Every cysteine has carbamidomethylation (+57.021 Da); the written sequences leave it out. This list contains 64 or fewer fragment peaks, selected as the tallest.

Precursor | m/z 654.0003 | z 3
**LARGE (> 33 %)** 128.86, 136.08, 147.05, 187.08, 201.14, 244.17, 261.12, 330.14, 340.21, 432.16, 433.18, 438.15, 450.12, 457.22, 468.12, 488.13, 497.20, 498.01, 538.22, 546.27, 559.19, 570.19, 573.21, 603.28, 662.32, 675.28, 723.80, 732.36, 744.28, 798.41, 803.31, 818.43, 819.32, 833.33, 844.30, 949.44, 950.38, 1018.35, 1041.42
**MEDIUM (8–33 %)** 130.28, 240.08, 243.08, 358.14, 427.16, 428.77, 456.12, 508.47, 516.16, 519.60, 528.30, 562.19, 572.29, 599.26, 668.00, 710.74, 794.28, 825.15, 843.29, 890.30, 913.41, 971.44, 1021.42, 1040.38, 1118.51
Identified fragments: y1 147.05, y2-18 243.08, b2 244.17, y2 261.12, y4 433.18, y10^2+ 559.19, y5 562.19, y15^3+ 573.21, y6 675.28, b6 744.28, y7 803.31, b7 843.29, y8-18 913.41
Candidate sequences:
1. KDLEEEVVSQKIEGDNK	0.99
Modified residues: none
Formula: C82H138N22O33
Mass error: -0.3 ppm
Share of listed intensity explained: 23%
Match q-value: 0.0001
Precursor neutral mass: 1958.979 Da

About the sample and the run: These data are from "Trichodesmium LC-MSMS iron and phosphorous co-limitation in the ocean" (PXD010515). The specimen is from Trichodesmium erythraeum IMS101. The sample: strain: IMS101. The digest was prepared with trypsin. Tandem mass spectra were obtained on Orbitrap Fusion. MS2 resolution: low (0.5 m/z tolerance).